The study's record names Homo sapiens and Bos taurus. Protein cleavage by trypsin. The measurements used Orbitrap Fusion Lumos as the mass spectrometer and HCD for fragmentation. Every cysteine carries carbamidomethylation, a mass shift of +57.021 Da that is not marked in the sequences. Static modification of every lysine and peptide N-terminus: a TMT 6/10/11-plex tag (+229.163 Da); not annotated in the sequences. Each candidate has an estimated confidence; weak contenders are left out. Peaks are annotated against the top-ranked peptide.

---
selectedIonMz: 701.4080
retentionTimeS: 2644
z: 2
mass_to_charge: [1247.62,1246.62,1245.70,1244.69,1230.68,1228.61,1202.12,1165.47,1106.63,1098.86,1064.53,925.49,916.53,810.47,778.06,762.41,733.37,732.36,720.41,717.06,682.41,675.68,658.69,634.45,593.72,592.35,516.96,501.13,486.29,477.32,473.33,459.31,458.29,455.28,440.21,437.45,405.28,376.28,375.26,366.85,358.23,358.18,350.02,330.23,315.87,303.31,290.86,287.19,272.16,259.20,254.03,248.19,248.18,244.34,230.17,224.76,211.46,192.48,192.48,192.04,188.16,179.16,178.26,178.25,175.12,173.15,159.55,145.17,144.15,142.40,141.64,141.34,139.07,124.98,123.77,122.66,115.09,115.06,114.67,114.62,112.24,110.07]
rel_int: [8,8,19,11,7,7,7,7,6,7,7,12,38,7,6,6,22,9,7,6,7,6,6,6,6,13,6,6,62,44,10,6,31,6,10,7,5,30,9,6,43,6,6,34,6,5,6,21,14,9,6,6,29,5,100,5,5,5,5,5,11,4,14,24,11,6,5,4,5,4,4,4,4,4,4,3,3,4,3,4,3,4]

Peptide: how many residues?
A total of 9 residues.

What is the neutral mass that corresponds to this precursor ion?
1400.801 Da, calculated as (m/z − 1.00728) × 2.

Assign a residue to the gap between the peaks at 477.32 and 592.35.
The spacing comes out at 115.03. That corresponds to aspartate (D), residue mass 115.03.

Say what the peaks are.
376.28: y1 | 477.32: y2 | 592.35: y3 | 720.41: y4 | 916.53: y6 | 287.19: b1 | 358.23: b2 | 486.29: b3 | 682.41: b5 | 810.47: b6 | 925.49: b7 | 459.31: y2-H2O | 259.20: a1 | 330.23: a2 | 458.29: a3 | 440.21: internal PVQD | 230.17: cleaved tag

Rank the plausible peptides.
1. GAQPVQDTK (prob. 0.99)

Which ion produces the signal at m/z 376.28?
That peak, m/z 376.28, is y1: the last residue (K), charge 1+.

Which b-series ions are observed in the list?
b1, b2, b3, b5, b6 and b7.

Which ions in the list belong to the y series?
y1, y2, y3, y4 and y6.

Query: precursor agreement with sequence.
Compared with the calculated m/z (701.4087), the error amounts to -1.1 ppm.